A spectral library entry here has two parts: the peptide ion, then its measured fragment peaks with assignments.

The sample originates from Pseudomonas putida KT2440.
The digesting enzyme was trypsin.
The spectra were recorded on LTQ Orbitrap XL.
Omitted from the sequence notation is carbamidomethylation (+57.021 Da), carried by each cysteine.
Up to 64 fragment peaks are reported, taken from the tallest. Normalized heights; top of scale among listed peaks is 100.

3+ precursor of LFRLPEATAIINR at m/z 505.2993
110.071 | 4 / 120.081 | 28 = imm. F / 129.102 | 44
145.097 | 5 = int(AT-CO) / 147.112 | 17 / 157.132 | 10
173.091 | 9 = int(AT) / 175.119 | 19 = y1 / 200.139 | 16 = int(IN-CO)
210.024 | 75 / 228.133 | 17 = int(IN) / 244.092 | 9
260.198 | 10 / 289.161 | 16 = y2 / 331.233 | 12
402.245 | 94 = y3 / 477.285 | 4 / 515.327 | 100 = y4
586.369 | 79 = y5 / 644.365 | 15 / 657.426 | 40
687.411 | 28 = y6 / 701.391 | 59 / 756.439 | 29 = b6
758.447 | 4 = y7 / 770.511 | 25 / 827.473 | 22 = b7
999.557 | 9 = b9
Estimated probability: 99%

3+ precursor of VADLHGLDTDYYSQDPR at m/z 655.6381
136.076 | 62 = imm. Y / 175.119 | 6 = y1 / 179.037 | 1
210.025 | 8 / 272.171 | 100 = y2 / 299.140 | 8
515.258 | 3 = y4 / 536.284 | 3 = b5 / 602.287 | 27 = y5
641.343 | 3 / 765.350 | 16 = y6 / 821.417 | 1 = b8
922.479 | 10 / 923.494 | 3 / 928.418 | 1 = y7
1037.488 | 23 = b10 / 1200.555 | 9 = b11
Estimated probability: 99%